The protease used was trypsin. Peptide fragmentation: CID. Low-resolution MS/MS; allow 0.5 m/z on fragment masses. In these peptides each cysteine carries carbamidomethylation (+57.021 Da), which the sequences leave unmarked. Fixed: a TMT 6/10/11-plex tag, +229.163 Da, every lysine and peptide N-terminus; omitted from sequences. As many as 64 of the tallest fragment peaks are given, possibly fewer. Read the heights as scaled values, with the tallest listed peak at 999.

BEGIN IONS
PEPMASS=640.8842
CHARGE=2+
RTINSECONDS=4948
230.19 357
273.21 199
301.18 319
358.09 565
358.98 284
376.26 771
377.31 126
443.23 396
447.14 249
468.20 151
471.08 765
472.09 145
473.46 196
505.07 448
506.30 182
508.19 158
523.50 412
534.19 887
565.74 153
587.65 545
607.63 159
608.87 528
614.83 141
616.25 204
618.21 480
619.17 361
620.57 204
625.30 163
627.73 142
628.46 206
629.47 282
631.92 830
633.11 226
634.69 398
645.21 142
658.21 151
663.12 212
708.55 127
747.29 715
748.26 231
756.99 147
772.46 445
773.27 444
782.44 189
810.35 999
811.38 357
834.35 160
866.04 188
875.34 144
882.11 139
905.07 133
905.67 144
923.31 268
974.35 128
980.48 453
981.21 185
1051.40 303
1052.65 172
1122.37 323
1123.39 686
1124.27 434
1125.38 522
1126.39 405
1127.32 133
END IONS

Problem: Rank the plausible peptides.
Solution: {"QLFEASK": "probable", "QIFEASK": "unlikely"}
The I/L forms fit the peaks equally well.

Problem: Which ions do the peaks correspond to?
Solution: y1 376.26 | y3 534.19 | y4 663.12 | y5 810.35 | y6 923.31 | b1 358.09 | b2 471.08 | b3 618.21 | b4 747.29 | y4-H2O 645.21 | a2 443.23 | p-H2O++ 631.92 | y1 isotope 377.31 | b2 isotope 472.09 | b4 isotope 748.26 | y5 isotope 811.38

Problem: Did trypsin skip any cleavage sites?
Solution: None were missed.

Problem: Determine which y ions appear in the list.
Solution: y1, y3, y4, y5 and y6.

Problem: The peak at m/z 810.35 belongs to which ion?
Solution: It is y5 at m/z 810.35: the last 5 residues (FEASK), charge 1+.

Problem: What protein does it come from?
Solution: Spectrin beta chain, non-erythrocytic 4 (SPTBN4, Q9H254, Homo sapiens), residues 1405 to 1411; the same sequence is also encoded elsewhere (other genes: 10).